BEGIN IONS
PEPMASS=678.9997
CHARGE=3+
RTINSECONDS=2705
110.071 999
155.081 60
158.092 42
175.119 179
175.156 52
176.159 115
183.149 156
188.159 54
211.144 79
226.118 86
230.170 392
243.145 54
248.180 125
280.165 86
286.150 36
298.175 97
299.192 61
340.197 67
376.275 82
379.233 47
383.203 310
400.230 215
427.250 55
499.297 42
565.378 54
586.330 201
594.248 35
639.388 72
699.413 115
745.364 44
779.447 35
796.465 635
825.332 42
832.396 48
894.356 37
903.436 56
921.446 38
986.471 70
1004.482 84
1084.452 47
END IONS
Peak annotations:
H immonium 110.07
y8 796.47
cleaved tag 230.17
y4-17 383.20
y4 400.23
y6 586.33
y1 175.12
int PI-28 183.15
y7 699.41
int PIS 298.18
int PIS-18 280.17
int PGA 226.12
b9-98 1004.48
int PI 211.14
int PG 155.08
b8-98 903.44
b2-98 427.25
b7-98 832.40
b9-18 1084.45
b6-98 745.36
b6-18 825.33
y5 499.30
y1-17 158.09
y3-17 286.15
b3-18 594.25
y8-17 779.45
Rank 1: (tmt)-S(ph)QSSGSSATHPISVPGAR
Assignment confidence: 0.95
Modified residues: a TMT 6/10/11-plex tag on the N-terminus and phosphorylation on S1
Calculated monoisotopic mass: 2033.9734 Da
Mass error: +1.9 ppm
Cleavages seen: 6 of 17

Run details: Organism(s): Homo sapiens. Conditions of this sample: strain: KKU-100; material: biliary tract cancer cells; extract: IMAC phosphopeptide enrichment. Digest: trypsin. Tandem mass spectra were obtained on Q Exactive.